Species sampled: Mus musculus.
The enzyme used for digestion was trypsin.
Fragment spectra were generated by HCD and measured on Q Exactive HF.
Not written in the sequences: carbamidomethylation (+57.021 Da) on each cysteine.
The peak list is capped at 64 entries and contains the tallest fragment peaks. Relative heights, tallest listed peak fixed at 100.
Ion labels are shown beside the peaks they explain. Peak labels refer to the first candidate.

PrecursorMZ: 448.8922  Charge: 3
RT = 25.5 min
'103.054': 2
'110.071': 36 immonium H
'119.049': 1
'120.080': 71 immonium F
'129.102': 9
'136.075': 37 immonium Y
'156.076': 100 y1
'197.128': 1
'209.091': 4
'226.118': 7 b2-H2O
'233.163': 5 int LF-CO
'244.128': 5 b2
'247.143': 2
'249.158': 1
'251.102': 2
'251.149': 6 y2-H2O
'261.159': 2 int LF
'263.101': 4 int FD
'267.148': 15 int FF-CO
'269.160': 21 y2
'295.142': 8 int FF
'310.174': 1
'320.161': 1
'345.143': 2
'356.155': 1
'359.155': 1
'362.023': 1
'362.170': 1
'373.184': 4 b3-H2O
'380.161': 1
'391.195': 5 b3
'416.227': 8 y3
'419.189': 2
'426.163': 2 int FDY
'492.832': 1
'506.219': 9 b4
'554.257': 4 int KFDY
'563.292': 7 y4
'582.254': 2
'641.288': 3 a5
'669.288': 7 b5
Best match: DKFDYLFFIH
Estimated probability: 99%
Elemental formula: C68H89N13O16; Calculated monoisotopic mass: 1343.6550 Da; Share of listed intensity explained: 91%; Backbone bonds with an ion: 8 of 9; From protein: NACHT, LRR and PYD domains-containing protein 3 (Nlrp3, Q8R4B8); Taxon: Mus musculus; Measured neutral mass: 1343.655 Da